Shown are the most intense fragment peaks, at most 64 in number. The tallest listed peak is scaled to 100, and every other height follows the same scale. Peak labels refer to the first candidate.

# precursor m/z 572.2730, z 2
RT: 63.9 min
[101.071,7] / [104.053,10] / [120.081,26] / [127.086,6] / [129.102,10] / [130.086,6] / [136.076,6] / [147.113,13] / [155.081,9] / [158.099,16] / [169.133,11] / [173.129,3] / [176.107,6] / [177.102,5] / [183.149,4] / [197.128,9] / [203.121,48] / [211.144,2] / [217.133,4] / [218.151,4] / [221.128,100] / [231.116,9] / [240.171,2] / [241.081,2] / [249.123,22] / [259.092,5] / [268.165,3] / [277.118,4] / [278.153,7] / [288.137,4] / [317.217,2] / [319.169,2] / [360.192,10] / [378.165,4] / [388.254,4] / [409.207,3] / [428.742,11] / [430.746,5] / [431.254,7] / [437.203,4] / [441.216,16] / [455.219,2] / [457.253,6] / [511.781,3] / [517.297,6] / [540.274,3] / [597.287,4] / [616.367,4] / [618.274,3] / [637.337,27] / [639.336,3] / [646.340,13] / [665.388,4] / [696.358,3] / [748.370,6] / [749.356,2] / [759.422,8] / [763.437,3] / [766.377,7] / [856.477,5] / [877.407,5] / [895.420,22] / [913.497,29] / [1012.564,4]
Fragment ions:
* 147.113 = y1 +K
* 278.153 = y2 +M
* 441.216 = y3 +Y
* 637.337 = y5 +PV
* 319.169 = y5^2
* 766.377 = y6 +E
* 895.420 = y7 +E
* 249.123 = b2 +TF
* 378.165 = b3 +E
* 129.102 = y1-H2O
* 130.086 = y1-NH3
* 748.370 = y6-H2O
* 749.356 = y6-NH3
* 877.407 = y7-H2O
* 221.128 = a2
* 169.133 = PV-CO internal
* 197.128 = PV internal
* 241.081 = EE-H2O internal
* 259.092 = EE internal
* 277.118 = FE internal
* 360.192 = PVY internal
* 104.053 = immonium M
* 120.081 = immonium F
* 136.076 = immonium Y
Sequence: TFEEPVYMK [almost certain, 99%]
Molecular formula: C53H78N10O16S
Monoisotopic mass: 1142.5318 Da
Share of listed intensity explained: 55%
Protein's organism: Homo sapiens
Neutral mass: 1142.531 Da
Order not shown by the fragments: T1-F2, P5-V6

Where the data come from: Material from Homo sapiens was analysed. Peptide fragmentation: HCD.